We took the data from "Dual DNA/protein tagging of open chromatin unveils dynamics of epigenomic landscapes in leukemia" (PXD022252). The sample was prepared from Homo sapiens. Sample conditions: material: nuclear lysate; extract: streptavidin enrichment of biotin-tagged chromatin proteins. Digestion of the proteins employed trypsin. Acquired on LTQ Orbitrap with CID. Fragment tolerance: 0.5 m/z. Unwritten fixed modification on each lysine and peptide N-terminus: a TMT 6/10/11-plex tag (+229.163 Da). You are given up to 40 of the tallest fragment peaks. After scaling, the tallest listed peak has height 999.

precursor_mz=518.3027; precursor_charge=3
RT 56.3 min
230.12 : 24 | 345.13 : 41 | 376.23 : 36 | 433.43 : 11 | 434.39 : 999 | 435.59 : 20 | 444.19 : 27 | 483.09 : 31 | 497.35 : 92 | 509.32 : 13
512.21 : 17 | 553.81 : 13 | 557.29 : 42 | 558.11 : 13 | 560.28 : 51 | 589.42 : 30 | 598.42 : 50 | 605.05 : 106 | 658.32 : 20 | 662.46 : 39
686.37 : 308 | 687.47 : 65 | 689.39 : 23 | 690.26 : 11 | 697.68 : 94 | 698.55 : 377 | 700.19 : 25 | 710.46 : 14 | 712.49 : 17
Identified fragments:
376.23: y1 +K
560.28: y3 +LA
434.39: y6^2 +VGE(na)
605.05: y9^2 +VLE
345.13: b1 +D
444.19: b2 +V
557.29: b3 +L
686.37: b4 +E
497.35: b7^2 +VGE(na)
589.42: b9^2 +LA
658.32: a4
558.11: b3+i
687.47: b4+i
Peptide call: DVLEVGELAK, carrying a sodium ion in place of a proton (+21.982 Da) at an undetermined site (prob. 90%)
Protein match: N-alpha-acetyltransferase 50 (NAA50, Q9GZZ1) | Location: 38-47 | Organism: Homo sapiens